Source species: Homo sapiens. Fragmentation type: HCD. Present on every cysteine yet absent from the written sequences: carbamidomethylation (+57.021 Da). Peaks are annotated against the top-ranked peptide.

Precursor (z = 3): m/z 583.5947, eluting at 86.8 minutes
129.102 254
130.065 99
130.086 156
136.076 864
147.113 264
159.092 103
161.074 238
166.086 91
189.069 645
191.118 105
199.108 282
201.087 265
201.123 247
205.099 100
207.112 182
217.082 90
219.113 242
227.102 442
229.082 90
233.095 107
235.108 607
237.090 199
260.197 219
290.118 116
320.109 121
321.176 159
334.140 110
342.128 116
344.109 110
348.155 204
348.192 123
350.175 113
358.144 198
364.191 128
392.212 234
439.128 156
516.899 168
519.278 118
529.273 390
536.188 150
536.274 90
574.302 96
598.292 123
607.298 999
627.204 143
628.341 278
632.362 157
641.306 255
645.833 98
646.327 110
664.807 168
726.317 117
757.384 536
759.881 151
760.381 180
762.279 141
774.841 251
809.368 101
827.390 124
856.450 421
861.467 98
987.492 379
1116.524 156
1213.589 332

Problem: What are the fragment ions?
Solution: 607.30 is y11(2+), 189.07 is b2, 757.38 is y7, 227.10 is internal-PE, 856.45 is y8, 529.27 is y5, 987.49 is y9, 1213.59 is y11, 199.11 is internal-PE-28, 628.34 is y6, 147.11 is y1, 129.10 is y1-18, 161.07 is a2, 392.21 is y4, 358.14 is internal-PEM, 664.81 is y12(2+), 321.18 is y3, 130.09 is y1-17, 536.19 is b5, 762.28 is b7, 598.29 is y11-18(2+), 320.11 is b3, 342.13 is internal-DPE, 290.12 is internal-GMT, 233.10 is internal-MT, 809.37 is y15(2+), 205.10 is internal-MT-28, 217.08 is internal-TD

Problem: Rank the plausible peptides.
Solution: MGMTDPEMVEVHASSK (prob. 99%)

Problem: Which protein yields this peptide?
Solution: A-kinase anchor protein 13 (AKAP13, Q12802), residues 2303 to 2318.

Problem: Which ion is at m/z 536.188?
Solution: m/z 536.188, ion b5, the first 5 residues (MGMTD), charge 1+.